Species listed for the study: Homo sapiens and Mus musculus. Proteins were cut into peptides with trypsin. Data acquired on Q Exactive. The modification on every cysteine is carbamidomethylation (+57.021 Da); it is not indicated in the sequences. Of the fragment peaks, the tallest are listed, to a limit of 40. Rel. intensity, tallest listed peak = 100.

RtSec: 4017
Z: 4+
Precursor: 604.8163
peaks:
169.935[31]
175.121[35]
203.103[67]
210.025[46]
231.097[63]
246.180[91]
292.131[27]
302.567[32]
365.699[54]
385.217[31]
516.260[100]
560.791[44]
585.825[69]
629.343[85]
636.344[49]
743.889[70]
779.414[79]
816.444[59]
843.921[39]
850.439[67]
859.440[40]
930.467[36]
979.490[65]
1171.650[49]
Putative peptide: IRDMITEASQTPKEPTKEDVK
Reliability: almost certain
Also possible: n/a
Chemical formula: C102H174N28O37S; Calculated monoisotopic mass: 2415.2315 Da; Error: +1.9 ppm; Source protein: Large ribosomal subunit protein mL62 (MRPL58, Q14197); Location: 154-174; Organism: Homo sapiens; Residues the ladder does not order: I1-D3, S9-Q10, P12-E14, P15-D19, V20-K21
Peaks accounted for: {"203.10": "int TE-CO", "231.10": "int TE", "246.18": "y2", "365.70": "b6++", "385.22": "b3", "516.26": "b4", "585.83": "y10++", "629.34": "b5", "636.34": "y11++", "743.89": "y13++", "779.41": "y14++", "816.44": "y7", "843.92": "y15++", "859.44": "b7", "930.47": "b8"}